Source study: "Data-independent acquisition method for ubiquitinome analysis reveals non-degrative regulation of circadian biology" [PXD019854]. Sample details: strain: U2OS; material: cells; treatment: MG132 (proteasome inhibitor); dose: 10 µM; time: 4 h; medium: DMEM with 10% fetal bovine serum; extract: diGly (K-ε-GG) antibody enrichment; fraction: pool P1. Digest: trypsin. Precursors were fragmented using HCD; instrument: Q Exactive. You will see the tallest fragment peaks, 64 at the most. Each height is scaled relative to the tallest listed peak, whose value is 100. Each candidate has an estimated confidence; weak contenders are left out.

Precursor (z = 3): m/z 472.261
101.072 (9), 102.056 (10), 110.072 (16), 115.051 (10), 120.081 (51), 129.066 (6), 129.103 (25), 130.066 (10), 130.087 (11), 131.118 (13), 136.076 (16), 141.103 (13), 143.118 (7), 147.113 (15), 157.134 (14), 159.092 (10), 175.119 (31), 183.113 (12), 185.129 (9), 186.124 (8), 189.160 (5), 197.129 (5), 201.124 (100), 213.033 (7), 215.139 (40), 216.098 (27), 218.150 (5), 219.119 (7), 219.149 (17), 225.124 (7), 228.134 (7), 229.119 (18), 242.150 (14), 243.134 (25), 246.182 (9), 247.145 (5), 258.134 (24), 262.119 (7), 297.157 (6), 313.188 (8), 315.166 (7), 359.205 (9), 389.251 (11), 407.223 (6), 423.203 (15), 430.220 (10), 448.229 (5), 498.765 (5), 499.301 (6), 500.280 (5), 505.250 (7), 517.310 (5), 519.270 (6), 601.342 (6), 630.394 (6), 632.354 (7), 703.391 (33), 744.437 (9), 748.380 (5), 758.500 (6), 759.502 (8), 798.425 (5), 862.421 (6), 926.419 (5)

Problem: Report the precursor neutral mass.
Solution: First m/z − 1.00728, then × 3: 1413.761 Da.

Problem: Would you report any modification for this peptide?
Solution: Yes. The peptide carries the following: a diglycine remnant of ubiquitin on K10.

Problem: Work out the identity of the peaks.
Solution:
y1+ +K: 147.113
y2+ +K(gg): 389.251
y3+ +Q: 517.310
y4+ +L: 630.394
y5+ +N: 744.437
b2+ +DL: 229.119
y1-H2O+: 129.103
y1-NH3+: 130.087
y3-H2O+: 499.301
y3-NH3+: 500.280
a2+: 201.124
internal TNV-H2O: 297.157
internal TNV: 315.166
imm. Q: 101.072

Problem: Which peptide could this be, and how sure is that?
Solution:
* DLTNVQNLQK(gg)K	very strong

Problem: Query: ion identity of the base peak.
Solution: The identity of the m/z 201.124 peak is a2+: the first 2 residues (DL), charge 1+, minus CO.

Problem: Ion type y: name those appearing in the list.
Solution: y1, y2, y3, y4 and y5.

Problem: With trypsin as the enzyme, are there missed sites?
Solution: Missed cleavages: none.